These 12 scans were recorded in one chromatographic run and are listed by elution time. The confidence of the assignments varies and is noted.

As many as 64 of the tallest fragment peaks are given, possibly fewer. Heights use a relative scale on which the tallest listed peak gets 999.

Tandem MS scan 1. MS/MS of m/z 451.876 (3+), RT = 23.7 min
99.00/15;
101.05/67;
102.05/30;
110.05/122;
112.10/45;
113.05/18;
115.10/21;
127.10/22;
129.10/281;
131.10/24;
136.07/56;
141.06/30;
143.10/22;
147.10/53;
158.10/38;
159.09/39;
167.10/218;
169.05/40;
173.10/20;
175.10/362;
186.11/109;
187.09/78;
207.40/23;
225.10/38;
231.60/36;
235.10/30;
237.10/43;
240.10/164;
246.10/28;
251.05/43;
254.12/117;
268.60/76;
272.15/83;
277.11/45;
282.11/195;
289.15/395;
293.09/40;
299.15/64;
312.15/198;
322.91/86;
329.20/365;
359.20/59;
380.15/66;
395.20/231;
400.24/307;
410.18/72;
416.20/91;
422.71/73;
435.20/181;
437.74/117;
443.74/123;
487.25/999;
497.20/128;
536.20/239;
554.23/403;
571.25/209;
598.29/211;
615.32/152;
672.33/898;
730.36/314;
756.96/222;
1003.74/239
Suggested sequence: (+57.02)-HSQSGQGQSAGPR 0.50; or H(+57.02)SQSGQGQSAGPR 0.15
Annotated peaks for the first candidate: y5 487.25, y7 672.33, b5 554.23, y3 329.20, y4 400.24, y6-NH3 598.29, b4-H2O++ 240.10, y6 615.32, b4 497.20, b3 410.18

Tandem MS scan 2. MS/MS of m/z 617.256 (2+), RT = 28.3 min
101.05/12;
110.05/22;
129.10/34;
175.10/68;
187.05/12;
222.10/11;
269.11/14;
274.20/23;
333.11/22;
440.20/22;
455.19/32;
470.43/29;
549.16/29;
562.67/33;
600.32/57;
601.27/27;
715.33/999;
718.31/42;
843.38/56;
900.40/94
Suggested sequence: no confident match

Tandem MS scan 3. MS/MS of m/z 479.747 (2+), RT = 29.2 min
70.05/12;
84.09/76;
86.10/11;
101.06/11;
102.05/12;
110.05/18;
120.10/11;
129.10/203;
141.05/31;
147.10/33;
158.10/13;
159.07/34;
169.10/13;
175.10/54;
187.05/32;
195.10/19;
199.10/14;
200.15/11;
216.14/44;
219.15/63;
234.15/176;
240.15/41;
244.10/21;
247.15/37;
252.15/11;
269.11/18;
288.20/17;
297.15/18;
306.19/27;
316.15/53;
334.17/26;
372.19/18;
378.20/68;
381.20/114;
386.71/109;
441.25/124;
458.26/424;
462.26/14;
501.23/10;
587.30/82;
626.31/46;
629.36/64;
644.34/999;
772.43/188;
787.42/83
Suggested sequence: GEKGEP(+15.99)GLR 0.70
Annotated peaks: y6 644.34, y4 458.26, y7 772.43, y4-NH3 441.25, y5 587.30, y7-NH3++ 378.20, a2 159.07, b4 372.19, b3-H2O 297.15, y2 288.20, imm. L/I 86.10, b5 501.23

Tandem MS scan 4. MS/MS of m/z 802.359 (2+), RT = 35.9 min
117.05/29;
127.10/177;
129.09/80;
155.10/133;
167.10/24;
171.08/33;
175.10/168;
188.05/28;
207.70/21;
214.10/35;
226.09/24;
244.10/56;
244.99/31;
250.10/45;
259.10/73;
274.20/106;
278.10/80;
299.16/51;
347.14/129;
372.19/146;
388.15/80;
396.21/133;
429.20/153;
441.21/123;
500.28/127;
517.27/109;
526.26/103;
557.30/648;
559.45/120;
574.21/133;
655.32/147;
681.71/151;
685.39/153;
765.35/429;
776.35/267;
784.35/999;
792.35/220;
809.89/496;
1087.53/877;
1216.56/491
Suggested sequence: (+57.02)-SNEEGSEEKGPEVR 0.75
Annotated peaks: y10 1087.53, y5 557.30, y11 1216.56, y6 685.39, b5 574.21, y4 500.28, b2 259.10

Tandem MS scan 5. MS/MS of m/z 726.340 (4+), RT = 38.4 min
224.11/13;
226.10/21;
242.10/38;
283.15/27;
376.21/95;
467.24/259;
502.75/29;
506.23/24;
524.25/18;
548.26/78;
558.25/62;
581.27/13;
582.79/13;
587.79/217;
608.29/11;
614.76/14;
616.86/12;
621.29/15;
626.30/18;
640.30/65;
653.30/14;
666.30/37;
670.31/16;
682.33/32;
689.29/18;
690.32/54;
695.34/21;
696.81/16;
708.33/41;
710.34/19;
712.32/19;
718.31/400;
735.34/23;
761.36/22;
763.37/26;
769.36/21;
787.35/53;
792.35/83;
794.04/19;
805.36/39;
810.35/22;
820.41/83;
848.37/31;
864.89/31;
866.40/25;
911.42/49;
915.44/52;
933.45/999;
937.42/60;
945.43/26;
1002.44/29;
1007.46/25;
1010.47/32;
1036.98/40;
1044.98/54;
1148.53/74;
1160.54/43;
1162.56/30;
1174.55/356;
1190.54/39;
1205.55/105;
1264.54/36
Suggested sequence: GPSGPQGPGGPP(+15.99)GPKGNSGEP(+15.99)GAP(+15.99)GSKGDTGAK 0.35
Annotated peaks: y10 933.45, b9-NH3 718.31, y13 1174.55, y13++ 587.79, b10 792.35, y9 820.41, y6 548.26, int. P(+15.99)GSKGD 558.25, y10-H2O 915.44, b20++ 864.89, b12 1002.44, y11++ 502.75, y22++ 1007.46, b6-H2O 506.23, b9 735.34, b6 524.25, b7 581.27

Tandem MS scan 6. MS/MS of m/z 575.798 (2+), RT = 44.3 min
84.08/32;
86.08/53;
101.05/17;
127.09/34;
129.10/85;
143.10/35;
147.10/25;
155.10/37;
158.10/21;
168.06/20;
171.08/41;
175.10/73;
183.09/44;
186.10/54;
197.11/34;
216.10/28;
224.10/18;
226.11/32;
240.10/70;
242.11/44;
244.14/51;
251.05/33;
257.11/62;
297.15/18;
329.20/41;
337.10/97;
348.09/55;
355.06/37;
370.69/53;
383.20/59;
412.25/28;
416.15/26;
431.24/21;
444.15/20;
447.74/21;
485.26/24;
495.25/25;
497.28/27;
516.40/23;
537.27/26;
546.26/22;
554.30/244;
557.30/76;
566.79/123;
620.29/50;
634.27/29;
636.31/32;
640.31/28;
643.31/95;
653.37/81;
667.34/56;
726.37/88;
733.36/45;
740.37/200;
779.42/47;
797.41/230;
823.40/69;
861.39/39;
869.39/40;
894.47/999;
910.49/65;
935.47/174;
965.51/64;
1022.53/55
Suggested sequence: QGAPGSVGPAGPR 0.99
Annotated peaks: y10 894.47, y6 554.30, y9 797.41, precursor-H2O++ 566.79, y7 653.37, b3-NH3 240.10, y11 965.51, y4-NH3 383.20, y12 1022.53, y9-H2O 779.42, b9-H2O 733.36, int. PGS 242.11, y3 329.20, b8-H2O 636.31, y5 497.28, y6-NH3 537.27, int. PGSVGP 495.25, y10++ 447.74, int. PGS-H2O 224.10

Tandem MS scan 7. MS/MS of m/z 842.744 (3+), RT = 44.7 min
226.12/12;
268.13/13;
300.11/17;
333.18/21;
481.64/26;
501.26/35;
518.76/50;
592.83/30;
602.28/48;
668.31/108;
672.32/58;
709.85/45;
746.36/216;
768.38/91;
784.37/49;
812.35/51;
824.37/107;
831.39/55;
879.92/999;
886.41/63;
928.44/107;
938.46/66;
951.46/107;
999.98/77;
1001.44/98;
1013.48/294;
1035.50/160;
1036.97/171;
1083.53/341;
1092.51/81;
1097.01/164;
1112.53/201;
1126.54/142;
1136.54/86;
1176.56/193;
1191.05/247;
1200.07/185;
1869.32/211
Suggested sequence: GPRGETGPAGRP(+15.99)GEVGPP(+15.99)GPP(+15.99)GPAGEK 0.40
Annotated peaks: b19++ 879.92, b22++ 1013.48, b16++ 746.36, y11 1035.50, b14++ 668.31, b20++ 928.44, y8 768.38, y12 1092.51, y10 938.46, b11++ 518.76, y5 501.26, y3 333.18, int. GPA 226.12

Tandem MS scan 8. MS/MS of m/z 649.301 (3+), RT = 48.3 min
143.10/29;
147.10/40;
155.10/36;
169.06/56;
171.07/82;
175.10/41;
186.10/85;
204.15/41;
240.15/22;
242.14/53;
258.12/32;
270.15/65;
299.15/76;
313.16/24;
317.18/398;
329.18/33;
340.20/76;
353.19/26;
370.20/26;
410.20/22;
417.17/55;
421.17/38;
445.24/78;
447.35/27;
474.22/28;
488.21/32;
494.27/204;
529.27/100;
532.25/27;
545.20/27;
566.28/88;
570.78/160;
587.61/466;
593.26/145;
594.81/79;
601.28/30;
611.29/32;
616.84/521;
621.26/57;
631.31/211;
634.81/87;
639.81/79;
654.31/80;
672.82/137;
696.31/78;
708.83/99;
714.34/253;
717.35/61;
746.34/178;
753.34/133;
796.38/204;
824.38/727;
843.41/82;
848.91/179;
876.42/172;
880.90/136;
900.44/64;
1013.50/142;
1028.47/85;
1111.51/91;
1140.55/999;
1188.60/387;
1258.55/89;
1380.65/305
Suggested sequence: GQP(+15.99)GVM(+15.99)GFP(+15.99)GPKGANGEP(+15.99)GK 0.35
Annotated peaks: y12 1140.55, y17++ 824.38, y18+++ 587.61, y3 317.18, y15-CH4SO++ 714.34, y18-CH4SO++ 848.91, y15++ 746.34, y12++ 570.78, y14++ 672.82, y18++ 880.90, int. P(+15.99)GVM(+15.99)GF 621.26, b2-NH3 169.06, b12++ 601.28

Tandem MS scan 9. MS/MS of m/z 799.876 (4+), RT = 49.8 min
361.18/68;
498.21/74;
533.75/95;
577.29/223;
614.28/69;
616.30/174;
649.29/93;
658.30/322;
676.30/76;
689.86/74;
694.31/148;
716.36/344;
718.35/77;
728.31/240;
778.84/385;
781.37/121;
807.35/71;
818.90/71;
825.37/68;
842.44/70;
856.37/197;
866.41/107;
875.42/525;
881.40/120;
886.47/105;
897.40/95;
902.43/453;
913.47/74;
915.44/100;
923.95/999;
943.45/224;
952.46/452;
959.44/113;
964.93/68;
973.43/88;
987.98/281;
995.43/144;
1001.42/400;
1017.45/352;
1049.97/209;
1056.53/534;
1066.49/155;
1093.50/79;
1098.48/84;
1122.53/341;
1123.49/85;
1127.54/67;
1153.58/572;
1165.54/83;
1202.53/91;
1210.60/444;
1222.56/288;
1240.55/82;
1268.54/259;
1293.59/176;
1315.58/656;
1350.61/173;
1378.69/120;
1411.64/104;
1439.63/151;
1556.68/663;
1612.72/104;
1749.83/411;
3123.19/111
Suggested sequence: GAP(+15.99)GEKGEGGPP(+15.99)GVAGPP(+15.99)GGSGPAGPP(+15.99)GP(+15.99)QGVKGER 0.40
Annotated peaks: y20++ 923.95, y11 1153.58, y10 1056.53, y19++ 875.42, y21++ 952.46, y12 1210.60, y19 1749.83, y25++ 1122.53, b14 1222.56, y22++ 987.98, y21-H2O++ 943.45, y11++ 577.29, b10 856.37, b15 1293.59, y20+++ 616.30, b16 1350.61, b12 1066.49, y17-H2O++ 781.37, y14 1378.69, b21++ 881.40, y19-H2O++ 866.41, y8 886.47, y20-NH3++ 915.44, b13 1123.49, y15++ 718.35, y14++ 689.86, y18++ 818.90, y3 361.18

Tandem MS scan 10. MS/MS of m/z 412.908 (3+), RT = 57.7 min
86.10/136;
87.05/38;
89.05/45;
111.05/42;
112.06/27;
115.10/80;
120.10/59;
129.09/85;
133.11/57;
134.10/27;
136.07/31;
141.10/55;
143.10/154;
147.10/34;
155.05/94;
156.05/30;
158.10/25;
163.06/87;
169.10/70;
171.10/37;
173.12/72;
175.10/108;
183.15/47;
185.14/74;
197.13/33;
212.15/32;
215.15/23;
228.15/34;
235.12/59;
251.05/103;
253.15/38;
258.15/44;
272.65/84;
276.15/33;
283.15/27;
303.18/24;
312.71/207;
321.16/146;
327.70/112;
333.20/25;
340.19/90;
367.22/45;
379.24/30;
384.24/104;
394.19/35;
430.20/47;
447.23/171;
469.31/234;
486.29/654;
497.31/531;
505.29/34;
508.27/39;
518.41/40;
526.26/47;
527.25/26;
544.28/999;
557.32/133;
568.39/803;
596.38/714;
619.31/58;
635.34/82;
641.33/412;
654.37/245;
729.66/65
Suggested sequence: (+57.02)-IRGLVPPNASR 0.50
Annotated peaks: y5 544.28, a5 568.39, b5 596.38, b4 497.31, y6 641.33, y4 447.23, b3 384.24, y5++ 272.65, y4-NH3 430.20, y5-NH3 527.25

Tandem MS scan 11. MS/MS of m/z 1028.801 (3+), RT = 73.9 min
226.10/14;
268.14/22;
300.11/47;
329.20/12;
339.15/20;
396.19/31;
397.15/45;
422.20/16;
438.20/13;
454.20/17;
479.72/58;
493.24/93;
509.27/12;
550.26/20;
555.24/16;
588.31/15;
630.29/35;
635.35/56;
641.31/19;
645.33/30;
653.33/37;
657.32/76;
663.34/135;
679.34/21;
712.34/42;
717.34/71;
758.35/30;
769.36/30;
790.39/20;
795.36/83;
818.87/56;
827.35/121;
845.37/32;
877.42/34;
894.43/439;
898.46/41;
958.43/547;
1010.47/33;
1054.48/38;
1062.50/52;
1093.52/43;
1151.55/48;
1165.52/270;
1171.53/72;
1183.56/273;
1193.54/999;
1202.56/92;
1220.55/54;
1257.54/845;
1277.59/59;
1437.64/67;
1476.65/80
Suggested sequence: GLP(+15.99)GPPGAPGPQGFQGPP(+15.99)GEP(+15.99)GEP(+15.99)GASGPM(+15.99)GPR 0.35
Annotated peaks: y13-CH4SO 1193.54, y13 1257.54, y10 958.43, y10-CH4SO 894.43, b8 663.34, y17++ 827.35, int. P(+15.99)GPPGA 493.24, y17-CH4SO++ 795.36, y7 717.34, y10++ 479.72, a8 635.35, y7-CH4SO 653.33, y6 630.29, y9 845.37, b8-H2O 645.33, int. P(+15.99)GPPG 422.20, y3 329.20

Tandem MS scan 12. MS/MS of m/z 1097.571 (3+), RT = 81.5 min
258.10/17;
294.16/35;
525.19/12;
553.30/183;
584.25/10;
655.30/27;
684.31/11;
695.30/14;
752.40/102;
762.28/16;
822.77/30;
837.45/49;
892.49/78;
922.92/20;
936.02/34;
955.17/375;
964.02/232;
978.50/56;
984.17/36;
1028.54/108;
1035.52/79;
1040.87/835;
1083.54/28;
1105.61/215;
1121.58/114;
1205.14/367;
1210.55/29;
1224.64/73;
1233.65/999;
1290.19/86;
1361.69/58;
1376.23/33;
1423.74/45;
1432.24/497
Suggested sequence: GLP(+15.99)GSP(+15.99)GNIGPAGKEGPVGLP(+15.99)GIDGRPGPIGPAGAR 0.35
Annotated peaks: y27++ 1233.65, y34+++ 1040.87, y31++ 1432.24, y26++ 1205.14, y21++ 964.02, y12 1105.61, y12++ 553.30, y22++ 1028.54, y16++ 752.40, y28++ 1290.19, y10 892.49, y27-H2O++ 1224.64, y18++ 837.45, y31-NH3++ 1423.74, b8-NH3 695.30

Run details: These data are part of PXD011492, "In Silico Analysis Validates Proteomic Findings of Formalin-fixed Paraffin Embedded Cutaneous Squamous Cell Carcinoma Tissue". The sample was sourced from Homo sapiens. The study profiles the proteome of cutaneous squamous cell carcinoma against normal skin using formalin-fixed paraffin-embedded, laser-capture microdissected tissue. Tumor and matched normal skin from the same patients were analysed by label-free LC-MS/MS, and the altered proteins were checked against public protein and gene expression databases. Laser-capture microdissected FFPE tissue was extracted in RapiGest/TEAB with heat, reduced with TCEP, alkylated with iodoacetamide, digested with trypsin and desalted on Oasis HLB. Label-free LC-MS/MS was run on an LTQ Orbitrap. Conditions of this sample: material: skin tissue, formalin-fixed paraffin-embedded, laser-capture microdissected; clinical group: normal skin. The proteins were cleaved with trypsin. Instrument for these spectra: LTQ Orbitrap.